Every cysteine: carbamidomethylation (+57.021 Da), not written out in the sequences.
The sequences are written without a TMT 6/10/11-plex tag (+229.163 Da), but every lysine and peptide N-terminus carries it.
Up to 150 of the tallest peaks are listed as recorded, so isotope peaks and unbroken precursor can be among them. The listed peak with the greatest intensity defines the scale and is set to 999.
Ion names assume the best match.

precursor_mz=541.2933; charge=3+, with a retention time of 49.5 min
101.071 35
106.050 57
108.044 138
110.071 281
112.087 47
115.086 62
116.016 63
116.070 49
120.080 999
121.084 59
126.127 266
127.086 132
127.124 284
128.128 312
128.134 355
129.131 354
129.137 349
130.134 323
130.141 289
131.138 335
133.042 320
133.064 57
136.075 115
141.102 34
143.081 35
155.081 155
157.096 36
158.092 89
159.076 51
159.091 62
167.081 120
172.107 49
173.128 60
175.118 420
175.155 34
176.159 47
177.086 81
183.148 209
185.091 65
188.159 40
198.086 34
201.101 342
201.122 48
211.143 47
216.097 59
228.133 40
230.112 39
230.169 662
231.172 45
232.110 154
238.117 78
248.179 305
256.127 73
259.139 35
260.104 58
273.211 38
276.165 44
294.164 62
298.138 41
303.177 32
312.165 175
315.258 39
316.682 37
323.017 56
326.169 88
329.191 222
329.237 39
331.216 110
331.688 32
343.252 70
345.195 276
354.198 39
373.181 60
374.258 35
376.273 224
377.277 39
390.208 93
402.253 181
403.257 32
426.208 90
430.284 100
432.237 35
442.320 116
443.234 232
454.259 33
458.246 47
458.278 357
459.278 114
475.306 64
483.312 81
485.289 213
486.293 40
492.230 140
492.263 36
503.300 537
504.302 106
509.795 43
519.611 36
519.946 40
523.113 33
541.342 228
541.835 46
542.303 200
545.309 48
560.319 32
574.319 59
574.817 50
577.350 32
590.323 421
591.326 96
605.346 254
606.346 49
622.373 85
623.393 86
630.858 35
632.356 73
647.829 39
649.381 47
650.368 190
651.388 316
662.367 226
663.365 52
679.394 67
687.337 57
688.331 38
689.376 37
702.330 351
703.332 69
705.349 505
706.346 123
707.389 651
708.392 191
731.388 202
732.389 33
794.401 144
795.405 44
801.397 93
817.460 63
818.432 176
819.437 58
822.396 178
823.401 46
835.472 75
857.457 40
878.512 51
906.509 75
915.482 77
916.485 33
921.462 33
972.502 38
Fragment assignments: 175.118 [y1 +R], 276.165 [y2 +T], 390.208 [y3 +N], 590.323 [y5 +SL], 705.349 [y6 +D], 818.432 [y7 +L], 915.482 [y8 +P], 458.246 [y8++], 972.502 [y9 +G], 331.216 [b1 +T], 402.253 [b2 +A], 503.300 [b3 +T], 650.368 [b4 +F], 707.389 [b5 +G], 158.092 [y1-NH3], 259.139 [y2-NH3], 373.181 [y3-NH3], 687.337 [y6-H2O], 485.289 [b3-H2O], 632.356 [b4-H2O], 689.376 [b5-H2O], 374.258 [a2], 475.306 [a3], 622.373 [a4], 679.394 [a5], 326.169 [PLD internal], 112.087 [imm(R-NH3)], 120.080 [imm(F)], 230.169 [tag ion], 126.127 [tag reporter], 127.124 [tag reporter], 128.128 [tag reporter], 128.134 [tag reporter], 129.131 [tag reporter], 129.137 [tag reporter], 130.134 [tag reporter], 130.141 [tag reporter], 131.138 [tag reporter], 121.084 [imm(F) iso1], 231.172 [tag ion iso1], 403.257 [b2 iso1], 486.293 [b3-H2O iso1], 504.302 [b3 iso1], 591.326 [y5 iso1], 706.346 [y6 iso1], 708.392 [b5 iso1], 819.437 [y7 iso1], 916.485 [y8 iso1]
Shortlist:
1. TATFGPLDSLNTR [strong]
PTMs: only the fixed ones
Theoretical neutral mass: 1620.8674 Da
Matched intensity: 50%
Backbone bonds with an ion: 11 of 12
Specificity: one end was not made by the enzyme
Order not shown by the fragments: S9-L10

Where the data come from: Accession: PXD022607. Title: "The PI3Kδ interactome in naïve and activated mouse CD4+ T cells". The sample was sourced from Mus musculus. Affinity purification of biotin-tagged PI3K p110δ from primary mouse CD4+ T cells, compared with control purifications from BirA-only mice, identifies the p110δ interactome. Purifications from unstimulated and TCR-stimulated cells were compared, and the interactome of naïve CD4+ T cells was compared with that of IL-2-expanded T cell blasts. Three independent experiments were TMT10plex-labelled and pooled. Sample conditions: material: CD4+ T cell blasts; extract: streptavidin affinity purification; mixed: p110δ-AviTag vs control pull-down, unstimulated vs TCR-stimulated. Digestion: trypsin. Acquired on Q Exactive Plus with HCD.